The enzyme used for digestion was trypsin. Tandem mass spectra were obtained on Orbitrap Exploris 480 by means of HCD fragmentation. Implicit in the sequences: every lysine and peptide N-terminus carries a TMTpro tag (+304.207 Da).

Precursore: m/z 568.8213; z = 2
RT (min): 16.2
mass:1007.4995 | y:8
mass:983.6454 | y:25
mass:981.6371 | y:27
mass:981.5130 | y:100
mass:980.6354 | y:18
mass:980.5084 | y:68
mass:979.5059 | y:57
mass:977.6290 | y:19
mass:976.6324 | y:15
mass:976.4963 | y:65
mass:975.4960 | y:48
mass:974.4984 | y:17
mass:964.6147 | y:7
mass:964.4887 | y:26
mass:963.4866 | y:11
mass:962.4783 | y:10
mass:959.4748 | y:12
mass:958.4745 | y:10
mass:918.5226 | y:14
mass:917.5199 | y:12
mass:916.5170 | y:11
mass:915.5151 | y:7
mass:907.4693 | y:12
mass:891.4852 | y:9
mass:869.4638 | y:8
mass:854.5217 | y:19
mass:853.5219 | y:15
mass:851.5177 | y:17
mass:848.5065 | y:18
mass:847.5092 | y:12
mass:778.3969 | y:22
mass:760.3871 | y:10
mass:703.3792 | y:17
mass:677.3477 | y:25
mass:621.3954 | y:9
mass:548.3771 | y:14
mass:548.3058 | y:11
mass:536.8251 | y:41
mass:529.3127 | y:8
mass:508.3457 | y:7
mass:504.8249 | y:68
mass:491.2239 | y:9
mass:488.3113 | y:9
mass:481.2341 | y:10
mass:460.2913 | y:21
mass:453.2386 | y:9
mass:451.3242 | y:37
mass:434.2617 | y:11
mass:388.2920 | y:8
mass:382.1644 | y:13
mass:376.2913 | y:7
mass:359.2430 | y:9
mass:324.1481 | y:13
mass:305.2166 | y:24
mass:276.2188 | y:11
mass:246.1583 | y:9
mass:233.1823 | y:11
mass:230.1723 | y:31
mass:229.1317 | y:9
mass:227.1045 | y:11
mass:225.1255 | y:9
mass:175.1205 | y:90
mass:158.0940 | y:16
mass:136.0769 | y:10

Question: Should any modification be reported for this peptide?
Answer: None.

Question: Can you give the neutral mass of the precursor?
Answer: The m/z less the proton mass (1.00728), all multiplied by 2, is 1135.628 Da.

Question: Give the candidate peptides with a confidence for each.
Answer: ENETIAR, probability 99%

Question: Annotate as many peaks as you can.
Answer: 175.1205 = y1 | 246.1583 = y2 | 359.2430 = y3 | 460.2913 = y4 | 703.3792 = y6 | 434.2617 = b1 | 548.3058 = b2 | 677.3477 = b3 | 778.3969 = b4 | 891.4852 = b5 | 158.0940 = y1-NH3 | 229.1317 = y2-NH3 | 760.3871 = b4-H2O | 305.2166 = cleaved tag

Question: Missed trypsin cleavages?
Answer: Zero missed sites.